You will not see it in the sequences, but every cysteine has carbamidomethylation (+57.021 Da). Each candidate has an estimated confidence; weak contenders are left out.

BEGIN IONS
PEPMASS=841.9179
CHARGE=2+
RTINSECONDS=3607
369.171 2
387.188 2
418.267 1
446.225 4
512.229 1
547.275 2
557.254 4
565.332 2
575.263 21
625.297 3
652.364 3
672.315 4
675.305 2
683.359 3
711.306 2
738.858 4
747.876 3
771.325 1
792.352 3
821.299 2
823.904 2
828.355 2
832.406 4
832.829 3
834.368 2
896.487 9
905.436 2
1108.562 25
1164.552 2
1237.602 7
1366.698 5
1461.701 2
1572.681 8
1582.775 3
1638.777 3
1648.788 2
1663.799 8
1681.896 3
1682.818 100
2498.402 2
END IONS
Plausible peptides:
#1 TSEKEPDPFSFTIGK | very strong, 99%
Mods: none
Formula: C76H115N17O26
Calculated monoisotopic mass: 1681.8199 Da
Precursor mass error: +0.8 ppm
Protein: Profilin (pfn1, A0A6P6JE50)
Position in protein: 92-106
Neutral mass: 1681.821 Da
Explained peaks:
  1682.818 prec
  1108.562 y10
  575.263 b5
  896.487 y8
  1237.602 y11
  557.254 b5-H2O
  738.858 y13-H2O^2
  446.225 b4
  672.315 b6
  652.364 y6
  683.359 y12^2
  747.876 y13^2
  565.332 y5
  1461.701 b13-H2O
  387.188 EKE internal
  675.305 b12-NH3^2
  418.267 y4

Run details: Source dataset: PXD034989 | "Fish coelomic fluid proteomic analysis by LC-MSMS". The digest was prepared with trypsin. Spectra were acquired on timsTOF Pro.